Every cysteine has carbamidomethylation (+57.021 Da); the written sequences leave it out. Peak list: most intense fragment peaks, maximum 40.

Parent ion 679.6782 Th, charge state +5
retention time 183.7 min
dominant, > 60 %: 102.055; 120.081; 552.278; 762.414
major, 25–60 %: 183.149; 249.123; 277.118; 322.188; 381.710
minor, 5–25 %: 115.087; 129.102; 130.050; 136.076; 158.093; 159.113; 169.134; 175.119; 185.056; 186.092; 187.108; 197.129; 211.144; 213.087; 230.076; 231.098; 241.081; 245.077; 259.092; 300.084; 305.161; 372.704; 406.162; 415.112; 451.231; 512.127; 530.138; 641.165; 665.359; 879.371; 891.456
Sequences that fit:
1) FEEESKEPVADEEEEDS[Phospho]DDDVEPITEFR	highly likely
2) FEEES[Phospho]KEPVADEEEEDSDDDVEPITEFR	less likely
PTMs: phosphorylation on S17 | Formula: C139H205N32O65P | Theoretical neutral mass: 3393.3457 Da | Share of listed intensity explained: 83% | Backbone bonds with an ion: 10 of 27 | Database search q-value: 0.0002 | Organism: Homo sapiens
Fragment matches for the first candidate: y1 = 175.119; y2 = 322.188; y3 = 451.231; y4 = 552.278; y5 = 665.359; y6 = 762.414; y6^2 = 381.710; y7 = 891.456; b2 = 277.118; b3 = 406.162; b7 = 879.371; y1-17 = 158.093; y2-17 = 305.161; y6-18^2 = 372.704; a2 = 249.123; internal-PV-28 = 169.134; internal-PI-28 = 183.149; internal-PV = 197.129; internal-PI = 211.144; internal-TE-18 = 213.087; internal-TE = 231.098; internal-EE-18 = 241.081; internal-DE = 245.077; internal-EE = 259.092; imm(E) = 102.055; imm(F) = 120.081

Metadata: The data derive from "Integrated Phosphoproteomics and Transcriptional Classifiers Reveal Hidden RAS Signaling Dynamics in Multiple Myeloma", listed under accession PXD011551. The sample material stems from Homo sapiens. The sample: health: multiple myeloma; strain: MM.1S; extract: phosphopeptide enrichment (Fe3+-IMAC). Cleavage enzyme: trypsin. Fragment spectra were generated by HCD and measured on Q Exactive Plus.